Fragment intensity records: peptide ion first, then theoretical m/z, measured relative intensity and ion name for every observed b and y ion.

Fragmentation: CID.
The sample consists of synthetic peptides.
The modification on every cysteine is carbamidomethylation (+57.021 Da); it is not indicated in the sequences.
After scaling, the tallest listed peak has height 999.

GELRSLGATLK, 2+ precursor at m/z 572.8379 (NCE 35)
<peaks>
479.806   999 = y9(2+)
544.327   745 = y10(2+)
423.264   491 = y8(2+)
998.563   333 = b10
845.520   317 = y8
885.479   238 = b9
784.431   174 = b8
300.155   111 = b3
543.289   111 = b5
689.419   111 = y7
499.785   95 = b10(2+)
713.394   95 = b7
260.197   79 = y2
456.257   79 = b4
489.303   79 = y5
656.373   79 = b6
443.243   63 = b9(2+)
602.387   63 = y6
357.201   48 = b7(2+)
361.245   48 = y3
432.282   48 = y4
187.071   32 = b2
272.148   32 = b5(2+)
328.690   32 = b6(2+)
245.155   16 = y5(2+)
392.719   16 = b8(2+)
</peaks>

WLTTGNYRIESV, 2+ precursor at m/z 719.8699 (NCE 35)
<peaks>
1139.569   999 = y10
661.330   849 = b11(2+)
617.814   509 = b10(2+)
1038.521   320 = y9
603.346   300 = y5
937.474   300 = y8
880.452   200 = y7
1234.621   190 = b10
300.171   160 = b2
570.288   160 = y10(2+)
992.495   150 = b8
401.218   140 = b3
1105.579   130 = b9
766.409   120 = y6
626.830   110 = y11(2+)
519.764   100 = y9(2+)
553.293   70 = b9(2+)
673.330   70 = b6
502.266   60 = b4
559.287   60 = b5
836.394   60 = b7
383.708   40 = y6(2+)
447.245   40 = y4
496.751   40 = b8(2+)
440.730   30 = y7(2+)
469.241   30 = y8(2+)
1252.653   30 = y11
334.161   20 = y3
</peaks>

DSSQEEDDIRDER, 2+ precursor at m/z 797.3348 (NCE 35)
<peaks>
739.821   999 = y12(2+)
1290.508   869 = b11
304.162   500 = y2
688.374   280 = y5
1175.481   160 = b10
1176.513   80 = y9
906.296   60 = b8
1419.551   60 = b12
696.305   50 = y11(2+)
419.188   40 = y3
803.401   40 = y6
402.204   30 = y6(2+)
524.239   30 = y8(2+)
547.199   30 = b5
588.760   30 = y9(2+)
918.428   30 = y7
676.242   20 = b6
1047.470   20 = y8
459.717   10 = y7(2+)
652.789   10 = y10(2+)
1304.571   10 = y10
</peaks>

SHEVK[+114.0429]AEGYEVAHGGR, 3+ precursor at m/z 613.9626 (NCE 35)
<peaks>
596.326   999 = y6
808.395   480 = y14(2+)
743.873   430 = y13(2+)
497.258   420 = y5
426.221   400 = y4
694.339   300 = y12(2+)
573.270   280 = y11(2+)
225.098   260 = b2
354.141   250 = b3
473.230   210 = y9(2+)
725.369   190 = y7
695.347   180 = b5
776.363   160 = b13(2+)
289.162   150 = y3
453.209   150 = b4
672.315   110 = b11(2+)
945.454   110 = y9
537.752   80 = y10(2+)
707.833   80 = b12(2+)
558.259   70 = b9(2+)
895.427   70 = b7
622.781   60 = b10(2+)
213.614   50 = y4(2+)
298.667   50 = y6(2+)
444.720   50 = y8(2+)
766.384   50 = b6
888.432   50 = y8
1145.533   50 = y11
249.133   40 = y5(2+)
448.217   40 = b7(2+)
476.728   40 = b8(2+)
833.384   40 = b15(2+)
363.188   30 = y7(2+)
952.448   30 = b8
1074.496   30 = y10
348.177   20 = b5(2+)
804.874   20 = b14(2+)
1115.512   20 = b9
1244.554   20 = b10
1414.660   20 = b12
232.140   10 = y2
</peaks>

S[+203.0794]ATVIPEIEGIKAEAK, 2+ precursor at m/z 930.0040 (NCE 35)
<peaks>
1184.652   999 = y11
592.830   100 = y11(2+)
1297.736   100 = y12
649.372   50 = y12(2+)
716.430   50 = y7
749.430   50 = y14(2+)
546.325   30 = y5
698.906   30 = y13(2+)
845.473   30 = y8
958.557   30 = y9
418.230   20 = y4
1087.599   20 = y10
1396.805   20 = y13
1641.858   20 = b14
</peaks>

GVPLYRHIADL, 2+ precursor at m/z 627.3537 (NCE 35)
<peaks>
549.309   999 = y9(2+)
504.293   80 = b9(2+)
561.806   80 = b10(2+)
887.473   50 = y7
468.774   40 = b8(2+)
568.309   40 = y5
598.843   40 = y10(2+)
1097.610   40 = y9
724.410   30 = y6
823.457   30 = b7
530.297   20 = b5
686.398   20 = b6
936.541   20 = b8
247.129   10 = y2
367.234   10 = b4
412.232   10 = b7(2+)
431.250   10 = y4
1000.557   10 = y8
</peaks>

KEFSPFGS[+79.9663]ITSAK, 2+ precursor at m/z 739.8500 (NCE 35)
<peaks>
611.281   999 = y11(2+)
675.802   889 = y12(2+)
686.312   879 = y6
987.455   360 = y9
492.245   320 = b4
406.230   240 = y4
519.314   220 = y5
1332.587   220 = b12
589.298   180 = b5
666.797   180 = b12(2+)
631.279   150 = b11(2+)
445.705   140 = y8(2+)
890.402   130 = y8
258.145   120 = b2
305.182   120 = y3
494.231   120 = y9(2+)
1074.487   120 = y10
405.213   110 = b3
537.747   110 = y10(2+)
1221.555   100 = y11
368.687   90 = b6(2+)
372.170   80 = y7(2+)
1350.598   80 = y12
480.697   70 = b8(2+)
1174.518   60 = b10
793.388   50 = b7
1261.550   50 = b11
218.150   40 = y2
397.198   40 = b7(2+)
343.660   30 = y6(2+)
960.386   30 = b8
587.763   20 = b10(2+)
1073.470   20 = b9
743.333   10 = y7
</peaks>

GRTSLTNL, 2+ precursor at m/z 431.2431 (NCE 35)
<peaks>
616.341   999 = b6
730.384   803 = b7
365.696   725 = b7(2+)
515.294   607 = b5
246.145   548 = y2
347.193   490 = y3
132.102   137 = y1
648.356   118 = y6
214.130   78 = b2
402.210   78 = b4
308.674   59 = b6(2+)
460.277   39 = y4
</peaks>

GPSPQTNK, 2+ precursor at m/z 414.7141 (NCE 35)
<peaks>
587.315   999 = y5
674.347   480 = y6
242.114   400 = b3
337.677   220 = y6(2+)
362.203   220 = y3
155.081   180 = b2
467.225   160 = b5
386.203   140 = y7(2+)
294.161   80 = y5(2+)
147.113   60 = y1
261.156   60 = y2
568.273   40 = b6
682.315   40 = b7
339.166   20 = b4
490.262   20 = y4
</peaks>

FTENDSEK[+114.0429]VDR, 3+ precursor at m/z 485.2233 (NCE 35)
<peaks>
603.273   999 = y9(2+)
653.797   679 = y10(2+)
424.217   380 = y6(2+)
389.214   280 = y3
249.123   160 = b2
316.180   160 = y4(2+)
290.146   140 = y2
538.752   130 = y8(2+)
631.352   130 = y4
607.236   110 = b5
175.119   60 = y1
533.228   40 = b8(2+)
640.276   40 = b10(2+)
760.395   30 = y5
380.701   20 = y5(2+)
823.310   20 = b7
847.427   20 = y6
378.166   10 = b3
694.268   10 = b6
962.454   10 = y7
</peaks>